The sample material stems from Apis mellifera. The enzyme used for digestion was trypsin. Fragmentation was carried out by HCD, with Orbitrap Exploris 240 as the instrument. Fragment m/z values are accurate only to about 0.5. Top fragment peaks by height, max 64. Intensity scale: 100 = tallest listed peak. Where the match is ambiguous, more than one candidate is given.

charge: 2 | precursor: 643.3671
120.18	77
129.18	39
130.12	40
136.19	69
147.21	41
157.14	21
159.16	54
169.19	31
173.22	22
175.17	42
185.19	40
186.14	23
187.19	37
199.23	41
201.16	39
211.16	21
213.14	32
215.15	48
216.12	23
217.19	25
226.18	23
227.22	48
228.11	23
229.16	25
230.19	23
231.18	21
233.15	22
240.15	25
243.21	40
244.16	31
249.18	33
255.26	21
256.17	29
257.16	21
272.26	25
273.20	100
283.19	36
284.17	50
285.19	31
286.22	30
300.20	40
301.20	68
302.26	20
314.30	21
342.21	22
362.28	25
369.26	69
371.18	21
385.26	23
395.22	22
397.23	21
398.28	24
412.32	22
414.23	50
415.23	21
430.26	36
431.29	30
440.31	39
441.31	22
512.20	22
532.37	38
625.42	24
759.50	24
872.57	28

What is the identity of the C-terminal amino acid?
K, that is, lysine.

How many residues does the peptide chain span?
Residues: 11.

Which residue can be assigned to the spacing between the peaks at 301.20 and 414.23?
Measured gap 113.03 versus residue mass 113.08: a match to leucine or isoleucine (L/I).

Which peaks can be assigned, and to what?
147.21 -> y1+, 362.28 -> y3+, 532.37 -> y5+, 759.50 -> y7+, 872.57 -> y8+, 301.20 -> b2+, 414.23 -> b3+, 129.18 -> y1-H2O+, 283.19 -> b2-H2O+, 284.17 -> b2-NH3+, 397.23 -> b3-NH3+, 273.20 -> a2+, 159.16 -> imm W

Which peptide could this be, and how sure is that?
NWIIVQGLNTK
Certainty: confident, 99%

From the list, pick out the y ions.
y1, y3, y5, y7 and y8.

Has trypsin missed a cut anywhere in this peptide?
Zero.

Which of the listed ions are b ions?
b2 and b3.